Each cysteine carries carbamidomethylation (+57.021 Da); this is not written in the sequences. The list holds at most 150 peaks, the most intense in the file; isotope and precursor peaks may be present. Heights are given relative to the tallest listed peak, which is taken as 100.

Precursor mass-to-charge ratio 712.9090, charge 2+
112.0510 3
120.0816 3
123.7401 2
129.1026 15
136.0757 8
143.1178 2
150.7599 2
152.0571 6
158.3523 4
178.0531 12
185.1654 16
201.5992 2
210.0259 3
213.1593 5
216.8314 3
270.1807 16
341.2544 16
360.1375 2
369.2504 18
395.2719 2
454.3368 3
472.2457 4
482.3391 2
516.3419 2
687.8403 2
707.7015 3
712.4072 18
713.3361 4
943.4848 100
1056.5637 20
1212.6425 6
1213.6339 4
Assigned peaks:
ion	m/z
a(2)	185.1654
b(2)	213.1593
b(3)	270.1807
a(4)	341.2544
b(4)	369.2504
a(5)	454.3368
y(8)++	472.2457
b(5)	482.3391
y(8)	943.4848
y(9)	1056.5637
y(11)	1212.6425
Possible sequences:
1) LVGVIPEDQSVLR (90%)
Mods: none
Calculated mass: 1423.8035 Da
Explained intensity: 66%
Cleavages seen: 4 of 12
From protein: Septum site-determining protein MinD (minD, P0AEZ5)
Protein positions: 207-219
Precursor neutral mass: 1423.803 Da

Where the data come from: Sample species: Escherichia coli. Sample conditions: strain: chi1488 (minicell-producing); material: minicells (cell poles); extract: anti-GFP pull-down of MS2-GFP-bound RNA, on-bead tryptic digest. Proteolysis was carried out with trypsin. For these measurements the instrument was Q Exactive Plus. Fragment m/z values are singly charged equivalents where a charge could be assigned, and as recorded otherwise.